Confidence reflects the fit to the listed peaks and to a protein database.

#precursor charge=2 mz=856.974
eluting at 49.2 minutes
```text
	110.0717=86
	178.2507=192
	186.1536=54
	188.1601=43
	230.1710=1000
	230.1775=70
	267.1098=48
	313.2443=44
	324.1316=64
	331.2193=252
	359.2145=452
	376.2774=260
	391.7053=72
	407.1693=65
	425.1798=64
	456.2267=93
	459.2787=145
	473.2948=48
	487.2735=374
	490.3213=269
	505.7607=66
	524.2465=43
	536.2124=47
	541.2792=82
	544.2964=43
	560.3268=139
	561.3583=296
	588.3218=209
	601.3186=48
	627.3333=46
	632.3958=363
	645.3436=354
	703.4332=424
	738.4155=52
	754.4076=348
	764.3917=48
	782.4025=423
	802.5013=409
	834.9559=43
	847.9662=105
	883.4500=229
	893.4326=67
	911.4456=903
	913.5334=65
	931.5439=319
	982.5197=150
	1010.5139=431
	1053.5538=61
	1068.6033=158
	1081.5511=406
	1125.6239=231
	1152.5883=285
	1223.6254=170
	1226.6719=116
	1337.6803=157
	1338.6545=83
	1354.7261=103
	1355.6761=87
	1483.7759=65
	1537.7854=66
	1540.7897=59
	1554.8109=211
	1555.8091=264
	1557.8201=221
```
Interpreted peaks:
- y1+ +K(+229.16), 376.2774
- y2+ +N, 490.3213
- y3+ +A, 561.3583
- y4+ +A, 632.3958
- y5+ +A, 703.4332
- y6+ +V, 802.5013
- y7+ +E, 931.5439
- y8+ +H, 1068.6033
- y9+ +G, 1125.6239
- y10+ +T, 1226.6719
- y11+ +Q, 1354.7261
- b1+ +(+229.16)-E, 359.2145
- b2+ +Q, 487.2735
- b3+ +T, 588.3218
- b4+ +G, 645.3436
- b5+ +H, 782.4025
- b6+ +E, 911.4456
- b6++, 456.2267
- b7+ +V, 1010.5139
- b7++, 505.7607
- b8+ +A, 1081.5511
- b8++, 541.2792
- b9+ +A, 1152.5883
- b10+ +A, 1223.6254
- b11+ +N, 1337.6803
- y2-NH3+, 473.2948
- y7-H2O+, 913.5334
- b4-H2O+, 627.3333
- b5-H2O+, 764.3917
- b6-H2O+, 893.4326
- a1+, 331.2193
- a2+, 459.2787
- a3+, 560.3268
- a5+, 754.4076
- a6+, 883.4500
- a7+, 982.5197
- a8+, 1053.5538
- precursor-H2O++, 847.9662
- int. HE, 267.1098
- int. GHE, 324.1316
- int. TGHE, 425.1798
- H immonium, 110.0717
- whole tag, 230.1710
Suggested sequence: (+229.16)-EQTGHEVAAANK(+229.16)
Posterior probability: 99%
Other contenders: none in contention
Modified residues: a TMT 6/10/11-plex tag on the N-terminus and a TMT 6/10/11-plex tag on K12 | Monoisotopic mass: 1711.9259 Da | Explained intensity: 85% | Cleavages seen: 11 of 11 | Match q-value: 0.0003 | From protein: Methyl-accepting chemotaxis sensory transducer (Dhaf_3774, B8FRN0) | Protein's organism: Desulfitobacterium hafniense | Neutral mass: 1711.933 Da

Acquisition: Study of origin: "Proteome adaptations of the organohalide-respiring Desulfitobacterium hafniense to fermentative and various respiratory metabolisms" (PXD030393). The material is from Desulfitobacterium hafniense DCB-2. Experimental condition: strain: DCB-2; material: cells; extract: OFF-Gel peptide fraction; fraction: 05. Digestion: trypsin. MS2 spectra: HCD, acquired on Orbitrap Fusion Lumos.